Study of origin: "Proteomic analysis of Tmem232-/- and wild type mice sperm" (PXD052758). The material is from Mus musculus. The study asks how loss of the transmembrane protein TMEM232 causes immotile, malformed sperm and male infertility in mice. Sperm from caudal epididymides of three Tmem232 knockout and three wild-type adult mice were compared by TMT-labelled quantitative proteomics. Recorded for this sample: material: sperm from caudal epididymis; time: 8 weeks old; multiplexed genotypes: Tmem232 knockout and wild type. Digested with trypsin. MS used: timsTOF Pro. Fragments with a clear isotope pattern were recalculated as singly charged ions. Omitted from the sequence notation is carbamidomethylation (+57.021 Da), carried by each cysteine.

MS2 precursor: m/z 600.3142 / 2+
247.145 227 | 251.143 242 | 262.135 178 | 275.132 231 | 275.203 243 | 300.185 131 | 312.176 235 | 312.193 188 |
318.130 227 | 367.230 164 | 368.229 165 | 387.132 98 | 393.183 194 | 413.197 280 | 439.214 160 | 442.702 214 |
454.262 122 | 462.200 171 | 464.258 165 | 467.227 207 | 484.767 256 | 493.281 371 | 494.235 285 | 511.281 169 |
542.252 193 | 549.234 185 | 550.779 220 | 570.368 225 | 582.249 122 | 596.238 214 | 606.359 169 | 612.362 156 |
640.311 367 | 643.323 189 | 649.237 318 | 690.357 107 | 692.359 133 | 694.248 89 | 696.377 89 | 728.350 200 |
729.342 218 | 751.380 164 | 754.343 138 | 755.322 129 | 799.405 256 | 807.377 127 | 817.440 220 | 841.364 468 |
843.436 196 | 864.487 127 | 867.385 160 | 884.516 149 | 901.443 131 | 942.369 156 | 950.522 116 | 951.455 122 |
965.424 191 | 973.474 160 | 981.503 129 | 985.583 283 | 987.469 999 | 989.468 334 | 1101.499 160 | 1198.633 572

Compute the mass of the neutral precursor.
Neutral mass: 1198.614 Da; formula: (m/z − 1.00728) × 2.

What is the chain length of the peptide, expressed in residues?
Length: 11 residues.

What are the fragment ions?
* 262.135 = y(2)
* 300.185 = b(3)
* 454.262 = b(5)-H2O
* 494.235 = y(9)²⁺
* 550.779 = y(10)²⁺
* 696.377 = b(7)
* 728.350 = y(6)
* 799.405 = y(7)
* 987.469 = y(9)

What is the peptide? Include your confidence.
VISTAHSLEDK (99%)

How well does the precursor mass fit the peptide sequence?
Theory gives m/z 600.3170; the error is then -4.6 ppm.